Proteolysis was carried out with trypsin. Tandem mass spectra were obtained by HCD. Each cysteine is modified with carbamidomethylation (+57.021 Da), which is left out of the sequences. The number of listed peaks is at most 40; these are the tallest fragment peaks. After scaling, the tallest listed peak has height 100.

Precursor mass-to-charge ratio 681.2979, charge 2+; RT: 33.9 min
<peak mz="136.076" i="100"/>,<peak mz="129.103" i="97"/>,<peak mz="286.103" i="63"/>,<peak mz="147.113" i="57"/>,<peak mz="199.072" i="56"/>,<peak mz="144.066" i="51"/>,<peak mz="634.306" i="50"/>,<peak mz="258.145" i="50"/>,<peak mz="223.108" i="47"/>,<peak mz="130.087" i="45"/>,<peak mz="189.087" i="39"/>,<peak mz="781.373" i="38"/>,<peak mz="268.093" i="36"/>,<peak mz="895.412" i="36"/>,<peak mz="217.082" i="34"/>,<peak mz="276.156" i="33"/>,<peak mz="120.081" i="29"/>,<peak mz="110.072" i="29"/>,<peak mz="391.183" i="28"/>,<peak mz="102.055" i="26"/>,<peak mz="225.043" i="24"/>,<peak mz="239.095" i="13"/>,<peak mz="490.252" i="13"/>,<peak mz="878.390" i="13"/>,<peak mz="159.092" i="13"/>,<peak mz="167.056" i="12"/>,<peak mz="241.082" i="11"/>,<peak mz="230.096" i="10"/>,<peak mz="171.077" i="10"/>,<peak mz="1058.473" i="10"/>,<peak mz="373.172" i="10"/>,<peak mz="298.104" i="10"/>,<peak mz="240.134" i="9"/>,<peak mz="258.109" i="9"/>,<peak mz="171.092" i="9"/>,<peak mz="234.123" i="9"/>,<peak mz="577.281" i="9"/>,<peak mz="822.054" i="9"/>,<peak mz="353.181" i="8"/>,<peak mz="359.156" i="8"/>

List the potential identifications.
DTSYNFGSVDEK
Estimated confidence: near certain

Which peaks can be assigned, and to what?
147.113: y1, 276.156: y2, 391.183: y3, 490.252: y4, 577.281: y5, 634.306: y6, 781.373: y7, 895.412: y8, 1058.473: y9, 217.082: b2, 129.103: y1-H2O, 130.087: y1-NH3, 258.145: y2-H2O, 373.172: y3-H2O, 878.390: y8-NH3, 199.072: b2-H2O, 286.103: b3-H2O, 189.087: a2, 359.156: internal-GSVD, 102.055: imm E, 120.081: imm F, 136.076: imm Y

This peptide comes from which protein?
Glycerol kinase 5 (Gk5, Q8BX05), residues 255 to 266.

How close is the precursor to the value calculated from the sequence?
We calculate m/z 681.2964, so the error is +2.2 ppm.

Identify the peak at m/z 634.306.
The peak at m/z 634.306 belongs to y6, i.e. the last 6 residues (GSVDEK), charge 1+.

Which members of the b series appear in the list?
b2.